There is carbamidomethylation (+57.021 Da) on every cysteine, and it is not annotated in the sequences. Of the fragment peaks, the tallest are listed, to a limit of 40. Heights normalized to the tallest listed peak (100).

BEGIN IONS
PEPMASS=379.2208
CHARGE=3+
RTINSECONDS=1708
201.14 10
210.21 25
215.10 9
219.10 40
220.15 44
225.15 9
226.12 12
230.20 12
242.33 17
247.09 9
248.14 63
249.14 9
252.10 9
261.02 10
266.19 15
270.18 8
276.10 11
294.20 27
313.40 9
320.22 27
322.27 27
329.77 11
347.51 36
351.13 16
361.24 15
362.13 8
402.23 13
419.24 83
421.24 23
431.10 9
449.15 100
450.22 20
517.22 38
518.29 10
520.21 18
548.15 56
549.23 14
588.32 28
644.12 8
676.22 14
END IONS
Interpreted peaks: y2 = 248.14, y5 = 517.22, y6 = 588.32, b2 = 320.22, b3 = 449.15, b3++ = 225.15, b4 = 548.15, b6 = 676.22, b3-H2O = 431.10, a3 = 421.24, b3 13C = 450.22, y5 13C = 518.29, b4 13C = 549.23
Candidate sequences:
1. RYEVAGLVTK: very high
Mods: none | Formula: C51H86N14O15 | Theoretical neutral mass: 1134.6397 Da | Precursor mass error: +0.8 ppm | Backbone bonds with an ion: 6 of 9 | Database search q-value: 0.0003 | Protein: Succinate dehydrogenase flavoprotein subunit (sdhA, P08065) | Taxon: Bacillus subtilis | Order not shown by the fragments: R1-Y2, L7-V8, T9-K10

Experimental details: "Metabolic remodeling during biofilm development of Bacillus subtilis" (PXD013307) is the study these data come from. Sampled organism(s): Bacillus subtilis subsp. subtilis NCIB 3610 = ATCC 6051 = DSM 10. The proteins had been digested by trypsin. These are HCD spectra. Low-resolution MS/MS; allow 0.5 m/z on fragment masses.